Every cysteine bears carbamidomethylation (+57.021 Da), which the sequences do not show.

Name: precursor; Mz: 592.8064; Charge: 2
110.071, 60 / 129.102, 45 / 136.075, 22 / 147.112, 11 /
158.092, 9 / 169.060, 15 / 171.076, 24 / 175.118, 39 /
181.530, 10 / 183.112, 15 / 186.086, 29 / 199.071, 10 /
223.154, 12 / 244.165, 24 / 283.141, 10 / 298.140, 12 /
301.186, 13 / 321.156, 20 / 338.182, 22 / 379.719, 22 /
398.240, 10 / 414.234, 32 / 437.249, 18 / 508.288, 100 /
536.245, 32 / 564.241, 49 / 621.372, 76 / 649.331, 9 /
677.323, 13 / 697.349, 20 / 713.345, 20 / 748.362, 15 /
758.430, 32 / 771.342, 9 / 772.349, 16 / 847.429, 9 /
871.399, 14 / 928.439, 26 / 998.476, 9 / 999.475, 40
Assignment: [-17.0265]-QVSEHIAVYR (prob. 0.99)
Modified residues: cyclisation to pyroglutamate on the N-terminus; Theoretical neutral mass: 1183.5986 Da; Error: -0.3 ppm; Matched intensity: 59%; Cleavages seen: 7 of 9; From protein: Selenoprotein P (Selenop, P70274); Species: Mus musculus; Measured neutral mass: 1183.598 Da; Stretches of unproven order: Q1-S3
Fragment assignments:
175.12 y1 +R
338.18 y2 +Y
437.25 y3 +V
508.29 y4 +A
621.37 y5 +I
758.43 y6 +H
379.72 y6^2
298.14 b3 +[-17.0265]-QVS
564.24 b5 +EH
677.32 b6 +I
748.36 b7 +A
847.43 b8 +V
158.09 y1-NH3
321.16 y2-NH3
183.11 a2
536.25 a5
649.33 a6
110.07 Imm-H
136.08 Imm-Y

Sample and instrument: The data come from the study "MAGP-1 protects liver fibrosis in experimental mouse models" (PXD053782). The sample comes from Mus musculus. The sample: material: liver extracellular matrix scaffold; genotype: wild type (Mfap2+/+ littermate); treatment: carbon tetrachloride (CCl4) injection; time: 8 weeks of CCl4; extract: decellularized insoluble matrix, in-solution digest. The protease here was trypsin. The spectra come from LTQ Orbitrap Elite, and fragmentation was by HCD.